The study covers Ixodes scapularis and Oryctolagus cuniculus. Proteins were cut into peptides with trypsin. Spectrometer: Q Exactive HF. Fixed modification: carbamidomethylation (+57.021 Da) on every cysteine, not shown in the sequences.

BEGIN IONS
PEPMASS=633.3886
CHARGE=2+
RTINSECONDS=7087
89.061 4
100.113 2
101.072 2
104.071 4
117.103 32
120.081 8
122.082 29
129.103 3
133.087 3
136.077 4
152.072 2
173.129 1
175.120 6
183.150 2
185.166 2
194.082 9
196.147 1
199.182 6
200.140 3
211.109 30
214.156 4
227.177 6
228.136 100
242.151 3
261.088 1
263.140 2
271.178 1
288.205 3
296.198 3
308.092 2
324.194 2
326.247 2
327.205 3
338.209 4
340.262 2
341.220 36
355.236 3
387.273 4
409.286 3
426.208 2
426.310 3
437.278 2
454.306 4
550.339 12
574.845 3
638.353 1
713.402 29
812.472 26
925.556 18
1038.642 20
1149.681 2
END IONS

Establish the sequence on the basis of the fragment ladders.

A precursor at m/z 633.3886 with charge 2+ means a neutral mass of 1264.763 Da.

From a start of water plus a proton (19.018), the y ions read from the C-terminal end:
y1 175.120: +156.102 = R
y2 288.205: +113.085 = L/I
y3 387.273: +99.068 = V
y4 550.339: +163.066 = Y
y5 713.402: +163.063 = Y
y6 812.472: +99.070 = V
y7 925.556: +113.084 = L/I
y8 1038.642: +113.086 = L/I
Last y -> MH+ (whole peptide): 227.13 = a gap (could be A + R, or L/I + N, or Q + V, in either order)

From the N-terminus, the b series, with one proton (1.007) as its origin:
b2 228.136: +227.129 = a gap (could be A + R, or L/I + N, or Q + V, in either order)
b3 341.220: +113.084 = L/I
b4 454.306: +113.086 = L/I

That gives <227.129>LLVYYVLR; these steps do not settle the rest. L = Leu or Ile.

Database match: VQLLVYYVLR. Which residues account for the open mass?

227.129 = VQ (calculated 227.127)
The peptide's calculated mass is 1264.754 Da.

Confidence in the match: firm
Peaks accounted for: 101.07 is imm(Q), 136.08 is imm(Y), 175.12 is y1, 199.18 is int(LL-CO), 200.14 is a2, 211.11 is b2-NH3, 214.16 is int(QL-CO), 227.18 is int(LL), 228.14 is b2, 242.15 is int(QL), 263.14 is int(VY), 271.18 is y2-NH3, 288.21 is y2, 324.19 is b3-NH3, 326.25 is int(LLV), 341.22 is b3, 355.24 is int(QLL), 387.27 is y3, 426.21 is int(VYY), 426.31 is a4, 437.28 is b4-NH3, 454.31 is b4, 550.34 is y4, 713.40 is y5, 812.47 is y6, 925.56 is y7, 1038.64 is y8, 1149.68 is y9-NH3